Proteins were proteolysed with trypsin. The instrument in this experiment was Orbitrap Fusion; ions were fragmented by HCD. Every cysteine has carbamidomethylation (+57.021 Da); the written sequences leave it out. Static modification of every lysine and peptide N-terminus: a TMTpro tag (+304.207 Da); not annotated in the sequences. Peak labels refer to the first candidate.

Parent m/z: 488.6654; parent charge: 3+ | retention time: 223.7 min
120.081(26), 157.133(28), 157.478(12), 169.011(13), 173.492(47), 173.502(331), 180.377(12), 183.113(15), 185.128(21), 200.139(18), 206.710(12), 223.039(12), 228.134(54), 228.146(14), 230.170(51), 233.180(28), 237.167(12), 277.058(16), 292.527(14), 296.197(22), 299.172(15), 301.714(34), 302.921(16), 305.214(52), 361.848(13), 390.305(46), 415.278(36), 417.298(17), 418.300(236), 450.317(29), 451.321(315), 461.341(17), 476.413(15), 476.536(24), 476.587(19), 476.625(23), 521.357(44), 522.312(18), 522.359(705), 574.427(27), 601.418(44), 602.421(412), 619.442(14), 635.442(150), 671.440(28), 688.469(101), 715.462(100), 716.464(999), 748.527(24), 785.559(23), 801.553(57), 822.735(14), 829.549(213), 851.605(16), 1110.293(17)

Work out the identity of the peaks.
451.321 → y1
522.359 → y2
635.442 → y3
748.527 → y4
418.300 → b1
602.421 → b3
716.464 → b4
829.549 → b5
390.305 → a1
461.341 → a2
574.427 → a3
688.469 → a4
801.553 → a5
157.133 → int AI-CO
185.128 → int AI
200.139 → int IN-CO
228.134 → int IN
299.172 → int AIN
305.214 → whole tag

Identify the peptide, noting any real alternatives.
* LAINLLAK (confidence 0.99)

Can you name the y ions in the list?
y1, y2, y3 and y4.

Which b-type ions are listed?
b1, b3, b4 and b5.

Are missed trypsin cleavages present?
Missed cleavages: none.

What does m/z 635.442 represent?
Peak at m/z 635.442, assigned y3: the last 3 residues (LAK), charge 1+.